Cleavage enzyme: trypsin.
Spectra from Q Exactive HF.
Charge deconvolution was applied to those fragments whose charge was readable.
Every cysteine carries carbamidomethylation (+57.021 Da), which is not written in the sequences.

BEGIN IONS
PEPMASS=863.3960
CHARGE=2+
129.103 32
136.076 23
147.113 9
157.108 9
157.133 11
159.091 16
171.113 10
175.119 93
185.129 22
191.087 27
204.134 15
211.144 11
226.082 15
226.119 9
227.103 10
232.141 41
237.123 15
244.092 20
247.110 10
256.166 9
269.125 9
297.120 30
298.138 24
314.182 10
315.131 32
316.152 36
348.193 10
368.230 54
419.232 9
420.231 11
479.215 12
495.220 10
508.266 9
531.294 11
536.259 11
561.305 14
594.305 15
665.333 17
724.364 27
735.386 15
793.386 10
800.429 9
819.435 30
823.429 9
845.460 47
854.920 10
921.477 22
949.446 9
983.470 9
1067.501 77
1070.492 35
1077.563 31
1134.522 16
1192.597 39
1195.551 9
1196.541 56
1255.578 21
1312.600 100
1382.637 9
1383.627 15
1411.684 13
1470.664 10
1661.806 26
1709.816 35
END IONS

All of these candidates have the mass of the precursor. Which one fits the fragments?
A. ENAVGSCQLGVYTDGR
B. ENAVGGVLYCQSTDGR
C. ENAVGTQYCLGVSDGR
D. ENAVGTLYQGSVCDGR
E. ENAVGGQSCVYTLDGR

E. Number of matched b and y ions: 7 for A, 7 for B, 7 for C, 7 for D and 12 for E.

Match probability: 99%
Annotated peaks: 1312.600 is y12; 175.119 is y1; 232.141 is y2; 1070.492 is y9; 315.131 is b3; 297.120 is b3-H2O; 724.364 is y6; 136.076 is imm Y; 1255.578 is y11; 244.092 is b2; 226.082 is b2-H2O; 561.305 is y5; 1411.684 is y13; 983.470 is y8; 157.108 is y1-H2O; 823.429 is y7